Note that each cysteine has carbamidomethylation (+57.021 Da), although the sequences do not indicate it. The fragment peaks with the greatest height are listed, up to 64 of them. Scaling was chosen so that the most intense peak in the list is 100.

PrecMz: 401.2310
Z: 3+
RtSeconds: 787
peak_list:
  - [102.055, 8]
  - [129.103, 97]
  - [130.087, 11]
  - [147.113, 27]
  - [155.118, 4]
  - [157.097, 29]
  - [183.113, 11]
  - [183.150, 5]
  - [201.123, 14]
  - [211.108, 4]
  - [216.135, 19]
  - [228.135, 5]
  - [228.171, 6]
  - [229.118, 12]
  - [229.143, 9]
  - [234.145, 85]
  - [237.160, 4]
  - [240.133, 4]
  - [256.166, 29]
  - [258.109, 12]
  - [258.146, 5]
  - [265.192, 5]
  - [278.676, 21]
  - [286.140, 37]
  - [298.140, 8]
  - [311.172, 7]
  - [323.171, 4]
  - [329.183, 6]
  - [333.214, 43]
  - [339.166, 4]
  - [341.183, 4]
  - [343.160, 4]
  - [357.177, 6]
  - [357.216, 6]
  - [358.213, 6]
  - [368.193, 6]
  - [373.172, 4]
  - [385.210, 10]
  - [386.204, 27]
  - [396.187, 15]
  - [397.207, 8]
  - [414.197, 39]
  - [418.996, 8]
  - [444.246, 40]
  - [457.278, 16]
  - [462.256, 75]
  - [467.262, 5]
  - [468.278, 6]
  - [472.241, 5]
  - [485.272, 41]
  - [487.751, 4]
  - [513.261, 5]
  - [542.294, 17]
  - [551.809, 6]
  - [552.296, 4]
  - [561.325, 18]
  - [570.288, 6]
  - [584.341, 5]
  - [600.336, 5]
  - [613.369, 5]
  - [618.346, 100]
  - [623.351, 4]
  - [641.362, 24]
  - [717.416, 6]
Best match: VKEGAVGVEVSK, firm, 99%
Modifications: none
Mass error: -0.2 ppm
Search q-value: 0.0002
Source protein: Signal recognition particle protein (ffh, Q9KUG1)
Taxon: Vibrio cholerae
Residues whose order the peaks leave open: G4-A5
Peaks accounted for: 147.113 is y1 | 234.145 is y2 | 333.214 is y3 | 462.256 is y4 | 561.325 is y5 | 618.346 is y6 | 717.416 is y7 | 551.809 is y11++ | 228.171 is b2 | 357.216 is b3 | 485.272 is b5 | 584.341 is b6 | 641.362 is b7 | 129.103 is y1-H2O | 130.087 is y1-NH3 | 216.135 is y2-H2O | 444.246 is y4-H2O | 600.336 is y6-H2O | 397.207 is b4-NH3 | 467.262 is b5-H2O | 623.351 is b7-H2O | 457.278 is a5 | 613.369 is a7 | 157.097 is VG internal | 201.123 is VE-CO internal | 211.108 is VE-H2O internal | 228.135 is GAV internal | 229.118 is VE internal | 240.133 is KE-H2O internal | 256.166 is VGV internal | 258.109 is EGA internal | 258.146 is KE internal | 286.140 is GVE internal | 357.177 is EGAV internal | 385.210 is VGVE internal | 386.204 is KEGA internal | 102.055 is E immonium

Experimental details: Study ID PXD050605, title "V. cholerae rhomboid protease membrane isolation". The biological source of the sample is Vibrio cholerae O1 biovar El Tor str. N16961. Sample conditions: strain: N16961; material: membrane fraction; fraction: gel band 10. Digest: trypsin. The data come from Orbitrap Fusion Lumos.